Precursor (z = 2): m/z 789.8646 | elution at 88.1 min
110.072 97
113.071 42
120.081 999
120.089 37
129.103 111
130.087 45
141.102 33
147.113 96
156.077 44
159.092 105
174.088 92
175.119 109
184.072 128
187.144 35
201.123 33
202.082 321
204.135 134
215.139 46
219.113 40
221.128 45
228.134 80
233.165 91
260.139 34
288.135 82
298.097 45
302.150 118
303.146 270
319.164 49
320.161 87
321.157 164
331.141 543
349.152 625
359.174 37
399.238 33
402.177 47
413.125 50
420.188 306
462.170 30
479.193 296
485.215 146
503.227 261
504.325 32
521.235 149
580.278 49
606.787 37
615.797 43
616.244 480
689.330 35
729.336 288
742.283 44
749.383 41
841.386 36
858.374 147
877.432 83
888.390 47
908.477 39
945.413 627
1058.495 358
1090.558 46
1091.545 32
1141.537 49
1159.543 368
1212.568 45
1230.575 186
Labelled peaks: 147.113 -> y1, 319.164 -> y2, 479.193 -> y3, 616.244 -> y4, 729.336 -> y5, 858.374 -> y6, 945.413 -> y7, 1058.495 -> y8, 521.235 -> b5, 129.103 -> y1-H2O, 130.087 -> y1-NH3, 462.170 -> y3-NH3, 288.135 -> b3-H2O, 503.227 -> b5-H2O, 201.123 -> internal LS, 298.097 -> internal HC[Carbamidomethyl], 110.072 -> imm H, 120.081 -> imm F
First choice: GTFSQLSELHC[Carbamidomethyl]D[Carbamidomethyl]K, probability 0.75

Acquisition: Taxon: Homo sapiens. Snap-frozen tissue washed in PBS, lysed in 8 M urea with sonication, trypsin digested, C18 cleanup; 1 µg peptides on nano-LC Q Exactive, 240 min gradient, label-free DDA. The sample: material: brain tumor tissue; clinical group: meningioma. Proteins were cut into peptides with trypsin. MS2 spectra: HCD, acquired on Q Exactive.